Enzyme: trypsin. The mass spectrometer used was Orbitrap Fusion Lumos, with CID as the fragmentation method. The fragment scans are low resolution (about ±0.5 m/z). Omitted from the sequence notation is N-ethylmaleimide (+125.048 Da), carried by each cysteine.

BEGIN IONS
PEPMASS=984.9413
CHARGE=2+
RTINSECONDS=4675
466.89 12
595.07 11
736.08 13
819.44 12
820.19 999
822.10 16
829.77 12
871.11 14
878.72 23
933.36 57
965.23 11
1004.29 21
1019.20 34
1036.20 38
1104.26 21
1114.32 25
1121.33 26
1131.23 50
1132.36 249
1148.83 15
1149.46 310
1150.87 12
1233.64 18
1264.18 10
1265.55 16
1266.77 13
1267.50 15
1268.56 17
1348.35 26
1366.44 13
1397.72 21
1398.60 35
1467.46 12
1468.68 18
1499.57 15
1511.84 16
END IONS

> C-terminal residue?
The residue is arginine (R).

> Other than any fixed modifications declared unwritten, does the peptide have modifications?
Nope.

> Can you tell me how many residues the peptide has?
It has 15 residues.

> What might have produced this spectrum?
1. YFFYDNDAIPQQYER (0.99)

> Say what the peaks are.
820.19: y6
933.36: y7
965.23: b7
1004.29: y8
1019.20: b8-NH3
1036.20: b8
1121.33: a9
1131.23: b9-H2O
1132.36: b9-NH3
1149.46: b9
1348.35: y11